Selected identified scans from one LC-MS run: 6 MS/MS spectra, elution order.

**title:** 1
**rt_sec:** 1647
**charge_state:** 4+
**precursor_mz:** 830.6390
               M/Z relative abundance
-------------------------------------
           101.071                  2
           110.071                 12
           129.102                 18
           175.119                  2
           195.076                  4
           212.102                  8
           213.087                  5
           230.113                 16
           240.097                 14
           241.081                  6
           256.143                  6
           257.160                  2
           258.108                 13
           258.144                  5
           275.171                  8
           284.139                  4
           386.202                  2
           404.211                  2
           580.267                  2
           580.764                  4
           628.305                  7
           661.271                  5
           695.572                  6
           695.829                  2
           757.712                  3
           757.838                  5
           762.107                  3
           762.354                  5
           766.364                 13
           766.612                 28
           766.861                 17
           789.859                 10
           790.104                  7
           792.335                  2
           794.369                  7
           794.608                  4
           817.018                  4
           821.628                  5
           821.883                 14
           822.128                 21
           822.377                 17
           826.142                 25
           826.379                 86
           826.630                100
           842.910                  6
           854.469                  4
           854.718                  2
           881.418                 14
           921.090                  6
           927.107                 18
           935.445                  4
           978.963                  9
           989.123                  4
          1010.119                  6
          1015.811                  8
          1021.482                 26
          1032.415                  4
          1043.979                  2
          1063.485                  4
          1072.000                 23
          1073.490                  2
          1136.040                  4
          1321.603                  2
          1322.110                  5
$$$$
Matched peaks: 275.171 -> y2+ +QK; 404.211 -> y3+ +E; 628.305 -> y5+ +SH; 854.469 -> y7+ +LL; 842.910 -> y14++; 935.445 -> y16++ +GQ; 978.963 -> y17++ +S; 1072.000 -> y19++ +GE; 1136.040 -> y20++ +K; 757.712 -> y20+++; 1321.603 -> y24++; 881.418 -> y24+++; 989.123 -> y26+++ +WH; 1021.482 -> y27+++ +P; 766.364 -> y27++++; 258.108 -> b2+ +QE; 927.107 -> b25+++; 1015.811 -> b27+++ +HE; 129.102 -> y1-H2O+; 257.160 -> y2-H2O+; 258.144 -> y2-NH3+; 386.202 -> y3-H2O+; 1063.485 -> y19-NH3++; 240.097 -> b2-H2O+; 241.081 -> b2-NH3+; 661.271 -> b5-NH3+; 1032.415 -> b9-NH3+; 580.267 -> b10-H2O++; 580.764 -> b10-NH3++; 101.071 -> a1+; 230.113 -> a2+; 826.142 -> parent-H2O++++; 826.379 -> parent-NH3++++; 256.143 -> int PW-CO; 284.139 -> int PW; 110.071 -> immonium H; 766.612 -> y27++++ M+1; 766.861 -> y27++++ M+2; 826.630 -> parent-NH3++++ M+1; 1322.110 -> y24++ M+1
Proposed peptides:
1) QEPWHGENAKGESGQSTNREQDLLSHEQK: 0.90
Modifications: none; Calculated monoisotopic mass: 3318.5250 Da; Bonds covered: 13 of 28; Protein's organism: Homo sapiens; Precursor neutral mass: 3318.527 Da

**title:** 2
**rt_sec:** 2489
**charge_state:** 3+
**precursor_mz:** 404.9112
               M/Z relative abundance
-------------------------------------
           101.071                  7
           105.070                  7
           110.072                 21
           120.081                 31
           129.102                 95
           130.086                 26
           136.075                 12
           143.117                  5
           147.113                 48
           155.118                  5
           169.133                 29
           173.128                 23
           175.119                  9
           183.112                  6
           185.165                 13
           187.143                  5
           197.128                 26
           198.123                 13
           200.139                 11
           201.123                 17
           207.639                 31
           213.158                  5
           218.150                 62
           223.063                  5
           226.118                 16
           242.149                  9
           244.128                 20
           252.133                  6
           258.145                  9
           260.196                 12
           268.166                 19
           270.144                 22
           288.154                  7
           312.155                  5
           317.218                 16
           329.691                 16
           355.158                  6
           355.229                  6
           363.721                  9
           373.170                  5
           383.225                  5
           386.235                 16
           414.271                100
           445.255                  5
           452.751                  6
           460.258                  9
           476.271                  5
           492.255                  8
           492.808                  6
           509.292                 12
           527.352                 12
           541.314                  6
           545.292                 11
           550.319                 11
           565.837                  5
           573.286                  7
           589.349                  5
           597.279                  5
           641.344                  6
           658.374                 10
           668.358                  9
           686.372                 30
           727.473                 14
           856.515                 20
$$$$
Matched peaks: 147.113 -> y1+ +K; 218.150 -> y2+ +A; 317.218 -> y3+ +V; 414.271 -> y4+ +P; 207.639 -> y4++; 527.352 -> y5+ +L; 727.473 -> y7+ +SL; 856.515 -> y8+ +E; 492.808 -> y9++ +K; 550.319 -> y10++ +N(deam); 573.286 -> b5+; 686.372 -> b6+ +L; 129.102 -> y1-H2O+; 130.086 -> y1-NH3+; 200.139 -> y2-H2O+; 355.229 -> y7-H2O++; 541.314 -> y10-H2O++; 668.358 -> b6-H2O+; 201.123 -> a2+; 545.292 -> a5+; 658.374 -> a6+; 169.133 -> int PV-CO; 197.128 -> int PV; 244.128 -> int N(deam)K; 258.145 -> int KE; 268.166 -> int PVA; 373.170 -> int N(deam)KE
Proposed peptides:
1) IN(deam)KESLLPVAK: 0.99
Modifications: deamidation on N2; Calculated monoisotopic mass: 1211.7125 Da; Bonds covered: 10 of 10; Protein's organism: Homo sapiens; Precursor neutral mass: 1211.712 Da

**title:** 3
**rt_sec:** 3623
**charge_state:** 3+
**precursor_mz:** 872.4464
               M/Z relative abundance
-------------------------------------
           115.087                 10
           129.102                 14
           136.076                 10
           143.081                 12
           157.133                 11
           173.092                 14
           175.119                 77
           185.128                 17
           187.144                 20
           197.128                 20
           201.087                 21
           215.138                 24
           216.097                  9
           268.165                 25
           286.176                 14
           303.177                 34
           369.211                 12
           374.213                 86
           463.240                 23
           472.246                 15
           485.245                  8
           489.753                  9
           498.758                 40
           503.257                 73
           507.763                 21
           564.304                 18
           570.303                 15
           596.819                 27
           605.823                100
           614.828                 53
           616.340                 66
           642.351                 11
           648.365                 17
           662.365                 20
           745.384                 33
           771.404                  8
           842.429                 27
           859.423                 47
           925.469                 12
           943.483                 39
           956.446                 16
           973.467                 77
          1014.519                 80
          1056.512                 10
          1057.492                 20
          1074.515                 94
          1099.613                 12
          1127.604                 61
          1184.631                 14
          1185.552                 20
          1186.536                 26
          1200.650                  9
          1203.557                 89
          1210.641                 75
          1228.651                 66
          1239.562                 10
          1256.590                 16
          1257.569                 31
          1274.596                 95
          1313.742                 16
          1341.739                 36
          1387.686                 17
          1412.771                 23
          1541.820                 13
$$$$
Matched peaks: 175.119 -> y1+ +R; 303.177 -> y2+ +Q; 374.213 -> y3+ +A; 503.257 -> y4+ +E; 616.340 -> y5+ +L; 745.384 -> y6+ +E; 859.423 -> y7+ +N; 973.467 -> y8+ +N; 1074.515 -> y9+ +T; 1203.557 -> y10+ +E; 1274.596 -> y11+ +A; 1387.686 -> y12+ +I; 143.081 -> b2+ +AA; 642.351 -> b6+; 771.404 -> b7+ +E; 842.429 -> b8+ +A; 943.483 -> b9+ +T; 472.246 -> b9++; 1014.519 -> b10+ +A; 507.763 -> b10++; 1127.604 -> b11+ +L; 564.304 -> b11++; 1228.651 -> b12+ +T; 614.828 -> b12++; 1341.739 -> b13+ +I; 1412.771 -> b14+ +A; 1541.820 -> b15+ +E; 485.245 -> y4-H2O+; 956.446 -> y8-NH3+; 1056.512 -> y9-H2O+; 1057.492 -> y9-NH3+; 1185.552 -> y10-H2O+; 1186.536 -> y10-NH3+; 1256.590 -> y11-H2O+; 1257.569 -> y11-NH3+; 925.469 -> b9-H2O+; 463.240 -> b9-H2O++; 498.758 -> b10-H2O++; 1210.641 -> b12-H2O+; 605.823 -> b12-H2O++; 662.365 -> b13-H2O++; 115.087 -> a2+; 1099.613 -> a11+; 1200.650 -> a12+; 1313.742 -> a13+; 157.133 -> int AL-CO; 173.092 -> int AT; 185.128 -> int AL; 187.144 -> int LT-CO; 197.128 -> int LT-H2O; 201.087 -> int EA; 215.138 -> int LT; 216.097 -> int TN; 268.165 -> int TAL-H2O; 286.176 -> int TAL
Proposed peptides:
1) AATELREATALTIAETNNELEAQR: 0.99
Modifications: none; Calculated monoisotopic mass: 2614.3198 Da; Bonds covered: 19 of 23; Protein's organism: Homo sapiens; Precursor neutral mass: 2614.317 Da

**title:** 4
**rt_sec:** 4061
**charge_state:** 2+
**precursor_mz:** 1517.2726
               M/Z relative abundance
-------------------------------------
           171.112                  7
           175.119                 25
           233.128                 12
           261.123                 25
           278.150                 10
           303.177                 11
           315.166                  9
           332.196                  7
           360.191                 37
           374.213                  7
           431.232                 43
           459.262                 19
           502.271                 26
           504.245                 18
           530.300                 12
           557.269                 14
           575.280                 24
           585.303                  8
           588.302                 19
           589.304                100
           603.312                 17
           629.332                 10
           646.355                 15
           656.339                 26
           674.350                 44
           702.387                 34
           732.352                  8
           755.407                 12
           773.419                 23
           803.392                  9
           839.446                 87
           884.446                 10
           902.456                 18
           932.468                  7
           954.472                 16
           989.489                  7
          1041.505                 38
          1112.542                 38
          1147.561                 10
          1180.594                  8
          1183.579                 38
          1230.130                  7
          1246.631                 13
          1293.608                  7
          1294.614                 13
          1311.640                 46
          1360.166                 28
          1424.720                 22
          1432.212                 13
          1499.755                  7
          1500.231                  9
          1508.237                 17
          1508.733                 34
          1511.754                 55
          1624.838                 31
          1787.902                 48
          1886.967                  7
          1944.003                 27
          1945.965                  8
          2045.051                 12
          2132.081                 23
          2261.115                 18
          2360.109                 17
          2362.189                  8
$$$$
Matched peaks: 175.119 -> y1+ +R; 303.177 -> y2+ +Q; 374.213 -> y3+ +A; 431.232 -> y4+ +G; 502.271 -> y5+ +A; 589.304 -> y6+ +S; 702.387 -> y7+ +I; 839.446 -> y8+ +H; 954.472 -> y9+ +D; 1041.505 -> y10+ +S; 1112.542 -> y11+ +A; 1183.579 -> y12+ +A; 1311.640 -> y13+ +Q; 1424.720 -> y14+ +I; 1511.754 -> y15+ +S; 1624.838 -> y16+ +L; 1787.902 -> y17+ +Y; 1886.967 -> y18+ +V; 1944.003 -> y19+ +G; 2045.051 -> y20+ +T; 2132.081 -> y21+ +S; 2261.115 -> y22+ +E; 1180.594 -> y23++ +V; 1230.130 -> y24++ +V; 1432.212 -> y28++; 171.112 -> b2+ +AV; 315.166 -> b4+ +GS; 575.280 -> b6+ +PY; 674.350 -> b7+ +V; 773.419 -> b8+ +V; 902.456 -> b9+ +E; 989.489 -> b10+ +S; 1147.561 -> b12+ +TG; 1246.631 -> b13+ +V; 1294.614 -> y13-NH3+; 557.269 -> b6-H2O+; 656.339 -> b7-H2O+; 755.407 -> b8-H2O+; 884.446 -> b9-H2O+; 646.355 -> a7+; 233.128 -> int PY-CO; 261.123 -> int PY; 360.191 -> int PYV; 459.262 -> int PYVV; 588.302 -> int PYVVE
Proposed peptides:
1) AVGSPYVVESTGVYLSIQAASDHISAGAQR: 0.99
Modifications: none; Calculated monoisotopic mass: 3032.5203 Da; Bonds covered: 26 of 29; Protein's organism: Homo sapiens; Precursor neutral mass: 3032.531 Da

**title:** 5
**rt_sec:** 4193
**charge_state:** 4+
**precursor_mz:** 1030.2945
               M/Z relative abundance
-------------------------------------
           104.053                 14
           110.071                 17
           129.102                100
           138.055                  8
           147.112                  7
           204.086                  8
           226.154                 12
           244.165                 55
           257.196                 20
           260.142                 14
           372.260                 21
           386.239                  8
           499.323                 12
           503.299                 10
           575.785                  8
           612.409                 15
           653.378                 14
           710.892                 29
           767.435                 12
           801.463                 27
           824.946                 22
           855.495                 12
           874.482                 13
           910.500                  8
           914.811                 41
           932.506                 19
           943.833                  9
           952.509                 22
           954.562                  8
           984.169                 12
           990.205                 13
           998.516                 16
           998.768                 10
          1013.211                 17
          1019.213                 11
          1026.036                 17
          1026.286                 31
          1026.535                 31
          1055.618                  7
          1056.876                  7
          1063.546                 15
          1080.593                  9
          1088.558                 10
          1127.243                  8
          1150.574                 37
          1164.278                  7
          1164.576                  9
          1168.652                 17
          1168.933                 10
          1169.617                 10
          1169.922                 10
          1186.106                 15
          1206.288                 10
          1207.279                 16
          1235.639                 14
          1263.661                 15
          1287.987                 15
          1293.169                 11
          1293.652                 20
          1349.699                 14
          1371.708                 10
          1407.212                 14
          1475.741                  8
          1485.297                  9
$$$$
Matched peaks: 147.112 -> y1+ +K; 244.165 -> y2+ +P; 372.260 -> y3+ +K; 503.299 -> y4+ +M; 801.463 -> y7+ +GQL; 932.506 -> y8+ +M; 1063.546 -> y9+ +M; 1150.574 -> y10+ +S; 575.785 -> y10++; 1263.661 -> y11+ +L; 1186.106 -> y22++; 1235.639 -> y23++ +V; 1349.699 -> y25++ +LD; 1407.212 -> y26++ +D; 1475.741 -> y27++ +H; 984.169 -> y27+++; 1088.558 -> y30+++ +VTL; 1207.279 -> y33+++ +IQD; 1287.987 -> y35+++ +EI; 257.196 -> b2+ +KK; 129.102 -> b2++; 386.239 -> b3+ +E; 499.323 -> b4+ +I; 612.409 -> b5+ +I; 855.495 -> b7+ +QD; 954.562 -> b8+ +V; 1055.618 -> b9+ +T; 653.378 -> b11++ +LH; 710.892 -> b12++ +D; 767.435 -> b13++ +L; 824.946 -> b14++ +D; 874.482 -> b15++ +V; 1080.593 -> b19++; 1371.708 -> b25++; 914.811 -> b25+++; 952.509 -> b26+++ +I; 990.205 -> b27+++ +L; 1019.213 -> b28+++ +S; 226.154 -> y2-H2O+; 1026.036 -> parent-NH3++++; 260.142 -> int MK; 104.053 -> immonium M; 110.071 -> immonium H; 1026.286 -> parent-NH3++++ M+1; 1026.535 -> parent-NH3++++ M+2
Proposed peptides:
1) KKEIIQDVTLHDLDVANARPQGGQDILSMMGQLMKPK: 0.99
Modifications: none; Calculated monoisotopic mass: 4117.1486 Da; Bonds covered: 24 of 36; Protein's organism: Homo sapiens; Precursor neutral mass: 4117.149 Da

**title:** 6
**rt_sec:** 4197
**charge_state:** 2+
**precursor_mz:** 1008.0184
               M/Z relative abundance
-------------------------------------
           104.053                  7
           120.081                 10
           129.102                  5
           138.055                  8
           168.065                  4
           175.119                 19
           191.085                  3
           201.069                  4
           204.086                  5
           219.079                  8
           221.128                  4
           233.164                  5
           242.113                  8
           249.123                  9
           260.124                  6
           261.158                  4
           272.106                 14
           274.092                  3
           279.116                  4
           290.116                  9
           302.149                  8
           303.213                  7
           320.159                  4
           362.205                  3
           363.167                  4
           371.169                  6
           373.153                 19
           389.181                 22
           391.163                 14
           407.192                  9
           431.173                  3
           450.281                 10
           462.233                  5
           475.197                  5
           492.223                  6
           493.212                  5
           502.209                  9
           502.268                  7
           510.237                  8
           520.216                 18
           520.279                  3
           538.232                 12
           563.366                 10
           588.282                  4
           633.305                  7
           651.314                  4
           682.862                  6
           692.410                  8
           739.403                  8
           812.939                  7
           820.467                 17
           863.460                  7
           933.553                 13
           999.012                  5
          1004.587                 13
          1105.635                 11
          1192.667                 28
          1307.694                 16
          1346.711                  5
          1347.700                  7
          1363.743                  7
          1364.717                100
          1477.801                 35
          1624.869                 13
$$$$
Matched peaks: 175.119 -> y1+ +R; 303.213 -> y2+ +K; 450.281 -> y3+ +F; 563.366 -> y4+ +L; 692.410 -> y5+ +E; 820.467 -> y6+ +Q; 933.553 -> y7+ +I; 1004.587 -> y8+ +A; 1105.635 -> y9+ +T; 1192.667 -> y10+ +S; 1307.694 -> y11+ +N(deam); 1364.717 -> y12+ +G; 682.862 -> y12++; 1477.801 -> y13+ +I; 739.403 -> y13++; 1624.869 -> y14+ +F; 812.939 -> y14++; 863.460 -> y15++ +T; 219.079 -> b2+ +MS; 290.116 -> b3+ +A; 391.163 -> b4+ +T; 538.232 -> b5+ +F; 651.314 -> b6+ +I; 1346.711 -> y12-H2O+; 1347.700 -> y12-NH3+; 201.069 -> b2-H2O+; 272.106 -> b3-H2O+; 373.153 -> b4-H2O+; 633.305 -> b6-H2O+; 191.085 -> a2+; 363.167 -> a4+; 510.237 -> a5+; 999.012 -> parent-H2O++; 221.128 -> int TF-CO; 233.164 -> int FI-CO; 242.113 -> int SAT-H2O; 249.123 -> int TF; 260.124 -> int SAT; 261.158 -> int FI; 302.149 -> int ATF-H2O; 320.159 -> int ATF; 362.205 -> int TFI; 407.192 -> int SATF; 104.053 -> immonium M; 120.081 -> immonium F
Proposed peptides:
1) MSATFIGN(deam)STAIQELFKR: 0.99
Modifications: deamidation on N8; Calculated monoisotopic mass: 2014.0194 Da; Bonds covered: 16 of 17; Precursor neutral mass: 2014.022 Da

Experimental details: The sample was obtained from Homo sapiens. Conditions of this sample: material: ejaculated spermatozoa. Protein digestion was performed with trypsin. Fragmentation used: HCD.